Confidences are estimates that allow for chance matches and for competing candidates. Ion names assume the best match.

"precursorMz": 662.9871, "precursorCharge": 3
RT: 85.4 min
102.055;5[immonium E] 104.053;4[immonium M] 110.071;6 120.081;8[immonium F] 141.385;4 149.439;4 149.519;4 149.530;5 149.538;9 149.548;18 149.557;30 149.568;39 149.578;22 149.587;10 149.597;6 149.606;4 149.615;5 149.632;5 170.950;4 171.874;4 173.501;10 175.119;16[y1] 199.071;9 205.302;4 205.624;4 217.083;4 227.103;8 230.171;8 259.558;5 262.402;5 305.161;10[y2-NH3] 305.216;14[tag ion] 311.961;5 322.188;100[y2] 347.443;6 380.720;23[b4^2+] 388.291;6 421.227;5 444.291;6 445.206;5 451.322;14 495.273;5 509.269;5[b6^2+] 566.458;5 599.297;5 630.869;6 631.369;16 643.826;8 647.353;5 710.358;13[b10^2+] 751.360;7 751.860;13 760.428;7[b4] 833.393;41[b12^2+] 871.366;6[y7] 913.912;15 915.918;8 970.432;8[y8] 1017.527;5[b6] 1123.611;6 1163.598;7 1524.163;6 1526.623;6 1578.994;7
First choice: [+304.2071]-RPSDQEVSESMDFR, probability 99%
Modified residues: a TMTpro tag on the N-terminus | Error: -2.1 ppm | Share of listed intensity explained: 39% | Cleavages seen: 6 of 13 | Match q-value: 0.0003 | Taxon: Mus musculus | Neutral mass: 1985.939 Da | Stretches of unproven order: R1-D4, Q5-E6, S8-S10, M11-D12

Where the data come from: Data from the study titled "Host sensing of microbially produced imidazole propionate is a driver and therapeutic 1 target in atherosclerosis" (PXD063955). Origin (species): Mus musculus. Peptides were produced with trypsin as the protease. For these measurements the instrument was Orbitrap Fusion and fragmentation was done by HCD.